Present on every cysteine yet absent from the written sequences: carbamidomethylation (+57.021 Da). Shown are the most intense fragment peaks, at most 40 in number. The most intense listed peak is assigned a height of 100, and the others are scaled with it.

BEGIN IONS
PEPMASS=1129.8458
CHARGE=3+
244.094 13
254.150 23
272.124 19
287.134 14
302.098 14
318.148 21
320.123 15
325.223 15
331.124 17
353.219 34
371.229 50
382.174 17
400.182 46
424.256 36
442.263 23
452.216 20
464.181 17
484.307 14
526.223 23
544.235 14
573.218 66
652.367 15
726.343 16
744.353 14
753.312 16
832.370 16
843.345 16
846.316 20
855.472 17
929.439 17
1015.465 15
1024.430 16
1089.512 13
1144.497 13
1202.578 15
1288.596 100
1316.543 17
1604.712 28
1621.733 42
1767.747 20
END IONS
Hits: {"IASVLANWDSYSQDAPSSQGSSINGVEGDFGSAA": "low"}
Precursor neutral mass: 3386.516 Da
Marked peaks:
b3-H2O: 254.150
internal PSS: 272.124
y4-H2O: 287.134
internal EGD: 302.098
internal GDF: 320.123
internal SQD: 331.124
b4-H2O: 353.219
b4: 371.229
internal PSSQ: 400.182
y5: 452.216
b5: 484.307
internal PSSQGS: 544.235
b7-NH3: 652.367
y8: 753.312
b8: 855.472
b11-H2O: 1202.578
b15-NH3: 1604.712
b15: 1621.733

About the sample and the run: The sample derives from Verticillium dahliae JR2. Experimental condition: strain: JR2; material: mycelium; medium: potato dextrose medium; time: 72 h growth; extract: GFP-Trap affinity pull-down. The digestion used trypsin. MS used: Q Exactive HF. Where isotope peaks gave a fragment's charge, it was converted to its singly charged m/z.